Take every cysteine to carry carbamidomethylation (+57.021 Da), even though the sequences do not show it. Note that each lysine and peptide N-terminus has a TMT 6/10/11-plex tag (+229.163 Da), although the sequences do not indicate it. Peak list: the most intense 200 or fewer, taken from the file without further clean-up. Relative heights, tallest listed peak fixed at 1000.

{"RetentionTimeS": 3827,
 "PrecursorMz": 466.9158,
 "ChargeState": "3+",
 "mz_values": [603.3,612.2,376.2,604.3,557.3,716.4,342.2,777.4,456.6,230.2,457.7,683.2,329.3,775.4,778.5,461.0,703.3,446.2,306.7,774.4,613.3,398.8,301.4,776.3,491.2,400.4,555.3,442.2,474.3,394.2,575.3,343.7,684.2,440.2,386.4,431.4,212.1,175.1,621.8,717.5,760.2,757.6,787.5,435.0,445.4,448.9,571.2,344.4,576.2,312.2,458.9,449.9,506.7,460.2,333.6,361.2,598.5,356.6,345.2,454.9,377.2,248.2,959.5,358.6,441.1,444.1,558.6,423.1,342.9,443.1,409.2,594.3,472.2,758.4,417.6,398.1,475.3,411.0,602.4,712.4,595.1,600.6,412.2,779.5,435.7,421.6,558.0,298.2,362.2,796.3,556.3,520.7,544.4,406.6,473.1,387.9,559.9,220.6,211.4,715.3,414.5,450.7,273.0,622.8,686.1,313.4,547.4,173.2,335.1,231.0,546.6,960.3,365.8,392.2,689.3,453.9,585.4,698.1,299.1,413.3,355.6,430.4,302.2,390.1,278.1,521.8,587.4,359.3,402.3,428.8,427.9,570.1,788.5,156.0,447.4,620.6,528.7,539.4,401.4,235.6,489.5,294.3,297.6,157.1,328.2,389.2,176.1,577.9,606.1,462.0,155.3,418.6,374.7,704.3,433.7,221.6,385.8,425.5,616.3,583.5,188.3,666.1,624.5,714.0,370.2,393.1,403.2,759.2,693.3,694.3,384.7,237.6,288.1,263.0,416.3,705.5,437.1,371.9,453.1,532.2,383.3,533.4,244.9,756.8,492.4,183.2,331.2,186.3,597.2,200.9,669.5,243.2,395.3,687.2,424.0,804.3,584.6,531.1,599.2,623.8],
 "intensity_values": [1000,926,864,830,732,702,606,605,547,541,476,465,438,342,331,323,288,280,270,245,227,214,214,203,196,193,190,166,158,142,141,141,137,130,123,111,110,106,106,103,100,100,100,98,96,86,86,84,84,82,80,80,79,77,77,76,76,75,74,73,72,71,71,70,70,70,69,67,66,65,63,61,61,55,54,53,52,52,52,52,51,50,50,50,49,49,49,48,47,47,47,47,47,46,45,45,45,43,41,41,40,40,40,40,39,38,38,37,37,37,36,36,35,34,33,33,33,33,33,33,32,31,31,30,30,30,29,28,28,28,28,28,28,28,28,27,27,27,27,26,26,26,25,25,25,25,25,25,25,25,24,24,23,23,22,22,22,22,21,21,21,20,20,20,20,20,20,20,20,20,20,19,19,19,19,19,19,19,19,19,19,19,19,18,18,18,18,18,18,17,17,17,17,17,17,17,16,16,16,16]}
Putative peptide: MLEIAGDQHR (high, 99%)
Mods: only the fixed ones | Precursor error: -2.3 ppm | Explained intensity: 33% | Backbone bonds with an ion: 9 of 9 | Source protein: Pumilio 5 (PAPYR_7762, A0ABQ8UDS5) | Taxon: Paratrimastix pyriformis | Residues the ladder does not order: none
Peaks accounted for: 175.1 = y1, 306.7 = y5^2, 312.2 = y2, 342.2 = y6^2, 361.2 = b1, 394.2 = b5^2, 398.8 = y7^2, 440.2 = y3, 446.2 = a2, 461.0 = precursor-H2O^3, 474.3 = b2, 475.3 = b2 13C, 555.3 = y4, 556.3 = y4 13C, 575.3 = a3, 603.3 = b3, 612.2 = y5, 613.3 = y5 13C, 683.2 = y6, 684.2 = y6 13C, 716.4 = b4, 717.5 = b4 13C, 787.5 = b5, 788.5 = b5 13C, 796.3 = y7, 959.5 = b7

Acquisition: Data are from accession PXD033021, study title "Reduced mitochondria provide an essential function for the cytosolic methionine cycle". The sample was prepared from Paratrimastix pyriformis. Sample details: material: cells; tmt channels: differential centrifugation subcellular fractions (LOPIT). The peptides come from proteins digested with trypsin. The peptide ions were fragmented by CID; the mass spectrometer was Orbitrap Fusion. Fragment m/z values are accurate only to about 0.5.